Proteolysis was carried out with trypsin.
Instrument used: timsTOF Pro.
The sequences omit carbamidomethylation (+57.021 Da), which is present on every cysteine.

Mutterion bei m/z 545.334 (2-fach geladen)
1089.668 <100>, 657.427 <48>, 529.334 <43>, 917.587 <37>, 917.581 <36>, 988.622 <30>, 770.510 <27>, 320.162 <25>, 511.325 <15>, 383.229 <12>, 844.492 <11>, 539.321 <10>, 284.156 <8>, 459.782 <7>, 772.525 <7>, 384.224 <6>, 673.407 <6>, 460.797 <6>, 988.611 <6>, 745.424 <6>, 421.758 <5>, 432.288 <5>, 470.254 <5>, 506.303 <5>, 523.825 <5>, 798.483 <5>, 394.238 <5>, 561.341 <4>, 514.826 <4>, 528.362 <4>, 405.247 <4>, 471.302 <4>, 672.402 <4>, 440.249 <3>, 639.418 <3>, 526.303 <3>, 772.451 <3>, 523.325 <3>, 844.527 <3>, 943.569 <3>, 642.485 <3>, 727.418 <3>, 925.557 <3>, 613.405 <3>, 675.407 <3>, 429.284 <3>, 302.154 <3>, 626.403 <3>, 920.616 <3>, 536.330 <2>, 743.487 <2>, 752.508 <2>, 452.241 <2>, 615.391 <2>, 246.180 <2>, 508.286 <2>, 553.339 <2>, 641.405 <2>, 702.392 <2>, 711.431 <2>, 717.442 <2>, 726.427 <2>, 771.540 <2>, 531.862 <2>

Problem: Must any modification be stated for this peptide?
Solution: No modification to report.

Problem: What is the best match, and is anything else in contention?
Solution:
- TAFIKPSVVK (99%)

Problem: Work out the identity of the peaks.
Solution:
* 246.18 = y2+
* 302.15 = b3-H2O+
* 320.16 = b3+
* 383.23 = int. PSVV
* 432.29 = y4+
* 511.33 = y5-H2O+
* 529.33 = y5+
* 536.33 = parent-H2O++
* 561.34 = b5+
* 639.42 = y6-H2O+
* 657.43 = y6+
* 727.42 = b7-H2O+
* 745.42 = b7+
* 752.51 = y7-H2O+
* 770.51 = y7+
* 844.49 = b8+
* 917.58 = y8+
* 925.56 = b9-H2O+
* 943.57 = b9+
* 988.62 = y9+
* 1089.67 = parent+